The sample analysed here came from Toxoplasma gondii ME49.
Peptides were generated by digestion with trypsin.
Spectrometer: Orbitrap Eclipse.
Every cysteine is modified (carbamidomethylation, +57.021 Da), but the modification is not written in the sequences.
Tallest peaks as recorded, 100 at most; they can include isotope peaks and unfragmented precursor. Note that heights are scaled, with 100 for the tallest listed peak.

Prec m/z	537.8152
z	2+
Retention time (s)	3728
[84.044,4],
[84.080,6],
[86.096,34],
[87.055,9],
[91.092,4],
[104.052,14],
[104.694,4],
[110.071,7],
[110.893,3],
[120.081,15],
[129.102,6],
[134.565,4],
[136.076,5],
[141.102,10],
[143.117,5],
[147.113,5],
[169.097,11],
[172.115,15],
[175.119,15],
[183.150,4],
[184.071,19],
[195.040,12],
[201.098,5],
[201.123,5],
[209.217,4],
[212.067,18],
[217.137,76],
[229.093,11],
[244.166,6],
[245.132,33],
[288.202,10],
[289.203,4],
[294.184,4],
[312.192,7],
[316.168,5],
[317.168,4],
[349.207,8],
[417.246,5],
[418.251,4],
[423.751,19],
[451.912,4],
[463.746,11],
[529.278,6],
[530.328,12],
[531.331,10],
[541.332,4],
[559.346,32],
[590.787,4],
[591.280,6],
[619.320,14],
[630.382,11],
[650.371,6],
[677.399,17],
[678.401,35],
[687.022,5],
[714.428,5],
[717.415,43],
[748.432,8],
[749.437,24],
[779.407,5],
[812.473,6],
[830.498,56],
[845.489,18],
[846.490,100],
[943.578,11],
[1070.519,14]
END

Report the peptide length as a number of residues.
Its length is 10 residues.

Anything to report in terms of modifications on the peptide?
No modifications to list.

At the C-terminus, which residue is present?
Lysine, written K.

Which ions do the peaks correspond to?
84.080 imm(K-17), 86.096 imm(L/I), 104.052 imm(M), 129.102 y_1-18, 147.113 y_1, 217.137 a_2, 245.132 b_2, 294.184 PLT-18 internal, 312.192 PLT internal, 349.207 y_3, 541.332 y_5-18, 559.346 y_5, 630.382 y_6, 717.415 y_7, 830.498 y_8, 943.578 y_9

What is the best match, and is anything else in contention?
MLLSAPLTTK
How sure: very high
Likely interfering peptide: NNPAFLELR/2 at m/z 537.29, with 175.119 y_1, 229.093 b_2, 288.202 y_2, 417.246 y_3, 530.328 y_4, 677.399 y_5, 748.432 y_6, 845.489 y_7